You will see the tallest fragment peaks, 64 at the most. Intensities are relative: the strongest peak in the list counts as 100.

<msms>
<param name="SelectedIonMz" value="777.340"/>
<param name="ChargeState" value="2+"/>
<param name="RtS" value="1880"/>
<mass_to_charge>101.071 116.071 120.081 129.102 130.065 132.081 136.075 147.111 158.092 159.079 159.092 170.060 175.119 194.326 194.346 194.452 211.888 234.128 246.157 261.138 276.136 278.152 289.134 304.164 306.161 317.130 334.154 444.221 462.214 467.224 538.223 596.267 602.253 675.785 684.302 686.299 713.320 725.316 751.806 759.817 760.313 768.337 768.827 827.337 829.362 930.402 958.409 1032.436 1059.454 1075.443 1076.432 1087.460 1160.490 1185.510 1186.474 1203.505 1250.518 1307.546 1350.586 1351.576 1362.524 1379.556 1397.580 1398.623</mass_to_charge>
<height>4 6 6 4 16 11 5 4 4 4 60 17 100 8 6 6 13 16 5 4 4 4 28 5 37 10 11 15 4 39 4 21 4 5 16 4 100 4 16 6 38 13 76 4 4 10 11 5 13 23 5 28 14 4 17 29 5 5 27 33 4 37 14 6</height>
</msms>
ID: WFQND(-18.01)REEYER
Confidence in the match: strong
Mods: dehydration on D5 | Monoisotopic mass: 1552.6695 Da | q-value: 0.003 | Protein's organism: Clostridioides difficile | Stretches of unproven order: N4-R6
Interpreted peaks: 101.071 is immonium Q, 120.081 is immonium F, 136.075 is immonium Y, 158.092 is y1-17, 159.092 is immonium W, 175.119 is y1, 276.136 is internal-FQ, 304.164 is y2, 306.161 is a2, 334.154 is b2, 462.214 is b3, 467.224 is y3, 538.223 is y8-17(2+), 596.267 is y4, 602.253 is y9-17(2+), 675.785 is y10-17(2+), 684.302 is y10(2+), 725.316 is y5, 768.337 is precursor-18(2+), 768.827 is precursor-17(2+), 829.362 is b6, 958.409 is b7, 1075.443 is y8-17, 1087.460 is b8, 1203.505 is y9-17, 1250.518 is b9, 1350.586 is y10-17, 1351.576 is a10, 1362.524 is b10-17, 1379.556 is b10

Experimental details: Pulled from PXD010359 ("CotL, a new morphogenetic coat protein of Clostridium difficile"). The sample was obtained from Clostridioides difficile 630. Sample details: strain: 630; material: spores; extract: total spore proteins, urea 8 M. Enzymatic digestion was performed using trypsin. Mass spectrometer Q Exactive HF, fragmentation HCD.